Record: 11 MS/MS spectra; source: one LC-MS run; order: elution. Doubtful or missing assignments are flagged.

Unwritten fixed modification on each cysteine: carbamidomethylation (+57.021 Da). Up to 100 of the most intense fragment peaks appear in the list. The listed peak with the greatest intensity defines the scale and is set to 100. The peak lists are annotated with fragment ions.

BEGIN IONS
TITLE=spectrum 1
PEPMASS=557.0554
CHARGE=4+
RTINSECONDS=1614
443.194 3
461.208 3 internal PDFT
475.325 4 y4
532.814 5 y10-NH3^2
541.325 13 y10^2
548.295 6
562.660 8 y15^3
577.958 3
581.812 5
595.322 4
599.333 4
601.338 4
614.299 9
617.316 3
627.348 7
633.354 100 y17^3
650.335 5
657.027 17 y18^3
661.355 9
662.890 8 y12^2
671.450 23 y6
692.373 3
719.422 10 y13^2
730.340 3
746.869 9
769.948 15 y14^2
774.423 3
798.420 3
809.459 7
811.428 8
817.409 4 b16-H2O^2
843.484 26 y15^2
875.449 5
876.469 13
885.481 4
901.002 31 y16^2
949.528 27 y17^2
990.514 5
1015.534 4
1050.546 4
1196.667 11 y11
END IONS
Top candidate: GQAAPDFTLKDQN[Ammonia-loss]GKPVSLKK [0.55]; GQAAPDFTLKDQ[Ammonia-loss]NGKPVSLKK [0.20]
Too few site-determining ions to place the modification firmly.

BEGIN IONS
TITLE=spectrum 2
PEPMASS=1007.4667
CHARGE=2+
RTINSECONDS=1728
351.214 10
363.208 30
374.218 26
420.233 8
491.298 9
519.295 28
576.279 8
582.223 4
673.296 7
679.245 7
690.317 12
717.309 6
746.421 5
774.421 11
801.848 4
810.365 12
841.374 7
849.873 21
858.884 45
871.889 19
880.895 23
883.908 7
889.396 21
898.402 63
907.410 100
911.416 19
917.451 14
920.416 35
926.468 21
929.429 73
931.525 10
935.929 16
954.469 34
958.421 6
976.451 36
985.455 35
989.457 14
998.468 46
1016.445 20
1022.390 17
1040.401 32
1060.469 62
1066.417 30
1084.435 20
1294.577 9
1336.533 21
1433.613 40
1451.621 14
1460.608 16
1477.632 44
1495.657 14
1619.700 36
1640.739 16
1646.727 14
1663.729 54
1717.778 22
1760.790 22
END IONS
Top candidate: no peptide assigned

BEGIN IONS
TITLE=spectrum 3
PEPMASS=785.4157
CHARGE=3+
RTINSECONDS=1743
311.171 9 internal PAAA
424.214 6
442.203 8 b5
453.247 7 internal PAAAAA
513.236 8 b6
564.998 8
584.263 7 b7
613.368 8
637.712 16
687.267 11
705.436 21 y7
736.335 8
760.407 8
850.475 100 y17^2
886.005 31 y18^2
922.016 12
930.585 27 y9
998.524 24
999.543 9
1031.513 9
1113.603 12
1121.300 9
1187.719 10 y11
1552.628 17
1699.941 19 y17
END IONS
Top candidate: DSPAAAAAPDGATATK[Formyl]PKPPPIGPK [0.25]; DSPAAAAAPDGATAT[Formyl]KPKPPPIGPK [0.15]
Too few site-determining ions to place the modification firmly.

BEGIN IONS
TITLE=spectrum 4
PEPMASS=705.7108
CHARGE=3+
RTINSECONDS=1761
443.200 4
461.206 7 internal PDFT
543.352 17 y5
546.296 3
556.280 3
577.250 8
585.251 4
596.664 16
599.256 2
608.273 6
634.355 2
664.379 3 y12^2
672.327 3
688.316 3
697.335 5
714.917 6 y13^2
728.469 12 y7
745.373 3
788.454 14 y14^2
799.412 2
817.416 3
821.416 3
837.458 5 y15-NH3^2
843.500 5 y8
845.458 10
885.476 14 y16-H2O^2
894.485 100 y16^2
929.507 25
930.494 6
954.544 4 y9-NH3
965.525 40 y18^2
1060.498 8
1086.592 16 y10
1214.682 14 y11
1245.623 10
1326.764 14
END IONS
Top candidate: GQAAPDFTLKDQN[Deamidated]GKPVSLK [0.99]

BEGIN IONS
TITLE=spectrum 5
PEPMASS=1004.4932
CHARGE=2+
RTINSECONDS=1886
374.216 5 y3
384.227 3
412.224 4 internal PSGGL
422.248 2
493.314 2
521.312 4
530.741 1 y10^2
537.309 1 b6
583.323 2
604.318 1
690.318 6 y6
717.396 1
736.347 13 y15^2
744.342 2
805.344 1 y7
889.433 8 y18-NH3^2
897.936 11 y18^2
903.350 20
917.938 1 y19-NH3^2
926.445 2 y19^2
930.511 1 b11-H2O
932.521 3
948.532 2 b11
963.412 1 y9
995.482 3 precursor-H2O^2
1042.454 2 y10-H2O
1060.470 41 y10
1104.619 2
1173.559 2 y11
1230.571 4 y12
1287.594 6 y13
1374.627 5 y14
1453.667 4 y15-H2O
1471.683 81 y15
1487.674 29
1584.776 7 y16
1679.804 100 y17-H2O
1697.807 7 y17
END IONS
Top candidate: VGGPP[Oxidation]LPSGGLPGTDNSDQAR [0.70]; VGGP[Oxidation]PLPSGGLPGTDNSDQAR [0.05]
Too few site-determining ions to place the modification firmly.

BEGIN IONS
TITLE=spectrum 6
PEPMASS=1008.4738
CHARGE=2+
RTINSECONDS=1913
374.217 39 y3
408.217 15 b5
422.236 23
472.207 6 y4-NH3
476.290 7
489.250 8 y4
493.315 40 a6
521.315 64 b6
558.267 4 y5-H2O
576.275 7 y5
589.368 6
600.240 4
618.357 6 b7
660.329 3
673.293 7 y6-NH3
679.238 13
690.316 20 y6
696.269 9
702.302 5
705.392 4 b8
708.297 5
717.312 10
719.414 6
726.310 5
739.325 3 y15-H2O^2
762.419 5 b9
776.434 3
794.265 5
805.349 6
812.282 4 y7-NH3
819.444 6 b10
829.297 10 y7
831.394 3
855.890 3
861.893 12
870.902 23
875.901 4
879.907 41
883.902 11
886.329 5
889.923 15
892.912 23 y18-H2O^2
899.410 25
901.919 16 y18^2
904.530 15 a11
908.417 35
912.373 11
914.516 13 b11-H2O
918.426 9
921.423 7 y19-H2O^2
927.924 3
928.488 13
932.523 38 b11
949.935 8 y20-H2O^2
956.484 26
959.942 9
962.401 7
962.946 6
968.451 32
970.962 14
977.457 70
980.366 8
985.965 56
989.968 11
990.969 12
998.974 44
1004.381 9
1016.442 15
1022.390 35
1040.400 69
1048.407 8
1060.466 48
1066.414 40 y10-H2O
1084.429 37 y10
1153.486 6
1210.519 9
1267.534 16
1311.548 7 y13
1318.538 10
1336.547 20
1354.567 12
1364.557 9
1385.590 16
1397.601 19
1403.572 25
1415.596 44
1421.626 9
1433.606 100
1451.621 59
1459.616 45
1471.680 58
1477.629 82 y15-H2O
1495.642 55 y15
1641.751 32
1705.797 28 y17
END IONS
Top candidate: VGGPPLPSGGLPGTDNSDQAR with an aluminium ion in place of three protons (+23.958 Da); the site is not settled [0.90]

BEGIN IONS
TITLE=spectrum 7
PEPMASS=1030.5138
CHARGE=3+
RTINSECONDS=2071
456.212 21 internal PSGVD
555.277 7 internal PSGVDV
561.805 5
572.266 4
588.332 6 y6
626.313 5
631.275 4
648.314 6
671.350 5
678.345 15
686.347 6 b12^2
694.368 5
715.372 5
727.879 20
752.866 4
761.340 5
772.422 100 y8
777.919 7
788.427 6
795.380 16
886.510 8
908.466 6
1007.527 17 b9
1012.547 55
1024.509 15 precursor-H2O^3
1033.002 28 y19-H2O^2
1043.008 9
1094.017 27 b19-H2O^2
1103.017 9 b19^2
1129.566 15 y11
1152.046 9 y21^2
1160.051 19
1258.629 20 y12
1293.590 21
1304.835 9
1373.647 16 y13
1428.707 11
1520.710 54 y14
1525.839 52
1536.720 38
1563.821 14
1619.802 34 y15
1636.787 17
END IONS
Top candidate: IVFKNNAGYPH[Oxidation]NVVFDEDEIPSGVDVAK [0.20]; IVFKNNAGYP[Oxidation]HNVVFDEDEIPSGVDVAK [0.10]
Too few site-determining ions to place the modification firmly.

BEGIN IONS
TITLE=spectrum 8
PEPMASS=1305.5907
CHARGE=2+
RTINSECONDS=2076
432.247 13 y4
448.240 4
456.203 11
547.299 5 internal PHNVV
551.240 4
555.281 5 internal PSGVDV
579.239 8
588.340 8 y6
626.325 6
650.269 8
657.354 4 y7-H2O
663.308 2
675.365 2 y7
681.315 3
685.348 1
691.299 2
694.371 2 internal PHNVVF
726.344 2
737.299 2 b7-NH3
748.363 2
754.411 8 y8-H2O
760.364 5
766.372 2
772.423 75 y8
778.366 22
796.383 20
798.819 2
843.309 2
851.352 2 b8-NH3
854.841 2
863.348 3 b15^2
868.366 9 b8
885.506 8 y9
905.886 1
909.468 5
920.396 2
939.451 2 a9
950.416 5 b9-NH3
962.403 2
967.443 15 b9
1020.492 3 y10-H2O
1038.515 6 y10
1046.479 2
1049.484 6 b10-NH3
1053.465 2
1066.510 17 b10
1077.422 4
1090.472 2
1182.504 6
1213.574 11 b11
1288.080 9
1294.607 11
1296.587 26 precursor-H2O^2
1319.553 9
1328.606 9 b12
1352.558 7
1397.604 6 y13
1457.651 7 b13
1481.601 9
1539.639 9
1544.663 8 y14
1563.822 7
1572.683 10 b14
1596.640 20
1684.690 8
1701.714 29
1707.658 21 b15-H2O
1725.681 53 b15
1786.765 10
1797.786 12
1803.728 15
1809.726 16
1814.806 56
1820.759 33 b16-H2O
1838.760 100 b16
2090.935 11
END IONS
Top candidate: NNAGYPHNVVFDEDEIPSGVDVAK, carrying an aluminium ion in place of three protons (+23.958 Da) at an undetermined site [0.90]

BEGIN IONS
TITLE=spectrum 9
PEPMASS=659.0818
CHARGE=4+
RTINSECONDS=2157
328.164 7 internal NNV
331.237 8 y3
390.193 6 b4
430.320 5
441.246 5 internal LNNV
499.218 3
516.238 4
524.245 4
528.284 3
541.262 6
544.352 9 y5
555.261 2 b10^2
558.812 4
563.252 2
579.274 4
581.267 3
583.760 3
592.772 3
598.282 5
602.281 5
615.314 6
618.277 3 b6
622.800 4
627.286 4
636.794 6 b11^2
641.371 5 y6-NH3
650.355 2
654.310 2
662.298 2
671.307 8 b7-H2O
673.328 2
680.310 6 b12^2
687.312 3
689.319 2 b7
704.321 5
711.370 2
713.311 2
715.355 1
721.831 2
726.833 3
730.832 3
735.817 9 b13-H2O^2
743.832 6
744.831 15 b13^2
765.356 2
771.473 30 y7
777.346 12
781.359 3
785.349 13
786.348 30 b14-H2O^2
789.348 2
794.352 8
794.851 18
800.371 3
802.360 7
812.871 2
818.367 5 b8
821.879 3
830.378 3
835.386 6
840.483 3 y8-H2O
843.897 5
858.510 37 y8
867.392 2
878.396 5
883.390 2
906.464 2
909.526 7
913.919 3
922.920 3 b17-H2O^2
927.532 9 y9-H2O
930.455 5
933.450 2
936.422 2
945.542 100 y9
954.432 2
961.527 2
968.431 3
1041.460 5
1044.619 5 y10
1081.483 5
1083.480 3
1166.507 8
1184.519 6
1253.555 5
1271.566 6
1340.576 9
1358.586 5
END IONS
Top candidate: SKSSP[Oxidation]DAEKYYSETVSSLNNVLAK [0.60]

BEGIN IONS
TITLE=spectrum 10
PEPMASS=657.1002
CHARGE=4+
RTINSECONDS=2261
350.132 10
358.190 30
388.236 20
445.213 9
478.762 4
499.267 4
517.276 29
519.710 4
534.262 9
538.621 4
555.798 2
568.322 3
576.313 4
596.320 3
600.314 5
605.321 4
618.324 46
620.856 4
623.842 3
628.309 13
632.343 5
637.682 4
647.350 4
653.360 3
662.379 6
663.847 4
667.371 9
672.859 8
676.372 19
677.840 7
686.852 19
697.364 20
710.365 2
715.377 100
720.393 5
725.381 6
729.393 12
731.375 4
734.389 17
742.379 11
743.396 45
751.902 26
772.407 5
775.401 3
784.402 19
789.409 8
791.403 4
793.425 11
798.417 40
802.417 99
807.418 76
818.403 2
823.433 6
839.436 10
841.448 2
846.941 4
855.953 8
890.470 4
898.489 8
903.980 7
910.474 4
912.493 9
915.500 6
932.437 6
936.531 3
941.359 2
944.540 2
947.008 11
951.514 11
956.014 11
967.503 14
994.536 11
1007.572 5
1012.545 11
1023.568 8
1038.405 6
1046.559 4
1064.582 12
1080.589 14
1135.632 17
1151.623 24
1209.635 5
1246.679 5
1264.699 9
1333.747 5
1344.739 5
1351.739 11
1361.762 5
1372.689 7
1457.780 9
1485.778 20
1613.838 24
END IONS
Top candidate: not identified

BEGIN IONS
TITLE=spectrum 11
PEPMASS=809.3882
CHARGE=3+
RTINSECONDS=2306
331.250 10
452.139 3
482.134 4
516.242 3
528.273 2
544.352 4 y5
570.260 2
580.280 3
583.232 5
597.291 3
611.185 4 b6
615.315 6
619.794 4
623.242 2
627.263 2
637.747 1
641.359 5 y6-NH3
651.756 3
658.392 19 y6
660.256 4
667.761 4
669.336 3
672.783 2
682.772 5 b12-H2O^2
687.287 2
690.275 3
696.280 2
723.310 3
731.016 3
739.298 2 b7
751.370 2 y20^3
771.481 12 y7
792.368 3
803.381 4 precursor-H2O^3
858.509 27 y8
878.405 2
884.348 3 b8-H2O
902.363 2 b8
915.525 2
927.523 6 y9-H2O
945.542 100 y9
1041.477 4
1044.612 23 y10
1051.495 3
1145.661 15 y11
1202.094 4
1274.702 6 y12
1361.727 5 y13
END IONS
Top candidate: SSPDAEKYYSETVSSLNNVLAK with an aluminium ion in place of three protons (+23.958 Da); the site is not settled [0.90]

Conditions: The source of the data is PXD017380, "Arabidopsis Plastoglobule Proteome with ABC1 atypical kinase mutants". Species of origin: Arabidopsis thaliana. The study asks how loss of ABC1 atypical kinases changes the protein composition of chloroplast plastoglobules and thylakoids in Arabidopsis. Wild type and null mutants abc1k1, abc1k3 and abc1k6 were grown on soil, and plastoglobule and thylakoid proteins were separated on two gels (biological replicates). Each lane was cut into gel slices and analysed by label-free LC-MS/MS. The digest was prepared with trypsin. Instrument for these spectra: Q Exactive.